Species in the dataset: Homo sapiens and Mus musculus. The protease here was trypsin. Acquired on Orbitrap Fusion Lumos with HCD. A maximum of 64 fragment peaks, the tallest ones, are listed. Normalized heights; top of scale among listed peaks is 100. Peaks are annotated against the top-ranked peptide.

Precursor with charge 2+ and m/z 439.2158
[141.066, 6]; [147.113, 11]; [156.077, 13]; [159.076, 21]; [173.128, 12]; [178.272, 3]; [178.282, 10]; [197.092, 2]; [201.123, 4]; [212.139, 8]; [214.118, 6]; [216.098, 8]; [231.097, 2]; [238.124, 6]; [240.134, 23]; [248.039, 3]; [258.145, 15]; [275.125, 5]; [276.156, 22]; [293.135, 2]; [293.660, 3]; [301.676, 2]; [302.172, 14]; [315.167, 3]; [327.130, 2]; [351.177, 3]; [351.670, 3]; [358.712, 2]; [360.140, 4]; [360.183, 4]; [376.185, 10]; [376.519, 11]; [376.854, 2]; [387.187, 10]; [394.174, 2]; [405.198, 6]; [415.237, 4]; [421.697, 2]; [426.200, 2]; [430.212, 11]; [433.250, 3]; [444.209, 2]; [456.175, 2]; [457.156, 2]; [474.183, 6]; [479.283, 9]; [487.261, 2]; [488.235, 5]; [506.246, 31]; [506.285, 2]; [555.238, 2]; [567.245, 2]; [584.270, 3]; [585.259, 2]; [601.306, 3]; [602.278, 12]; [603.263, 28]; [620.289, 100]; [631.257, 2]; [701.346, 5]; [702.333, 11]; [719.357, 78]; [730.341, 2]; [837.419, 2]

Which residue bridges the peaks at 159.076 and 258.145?
Subtraction gives 99.069, which matches the residue mass of valine (V) (99.068).

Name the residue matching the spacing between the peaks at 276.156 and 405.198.
With a residue mass of 129.043, glutamate (E) matches the gap of 129.042.

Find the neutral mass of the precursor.
In daltons, 876.417, from (m/z − 1.00728) × 2.

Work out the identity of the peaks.
141.066 [b2-H2O] | 147.113 [y1] | 159.076 [b2] | 173.128 [internal TV-CO] | 201.123 [internal TV] | 214.118 [internal VN] | 216.098 [internal NT] | 231.097 [internal TE] | 240.134 [b3-H2O] | 258.145 [b3] | 276.156 [y2] | 315.167 [internal TVN] | 351.177 [y6-H2O++] | 351.670 [y6-NH3++] | 360.140 [internal TEE] | 360.183 [y6++] | 387.187 [y3-H2O] | 405.198 [y3] | 430.212 [precursor-H2O++] | 444.209 [internal VNTE] | 474.183 [internal NTEE] | 488.235 [y4-H2O] | 506.246 [y4] | 584.270 [b6-H2O] | 602.278 [b6] | 603.263 [y5-NH3] | 620.289 [y5] | 701.346 [y6-H2O] | 702.333 [y6-NH3] | 719.357 [y6]

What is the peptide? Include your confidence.
GTVNTEEK
Est. probability: 0.99

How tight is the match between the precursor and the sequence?
Error in ppm: -2.1 (calculated m/z 439.2167).

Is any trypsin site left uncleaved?
No.

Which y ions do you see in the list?
y1, y2, y3, y4, y5 and y6.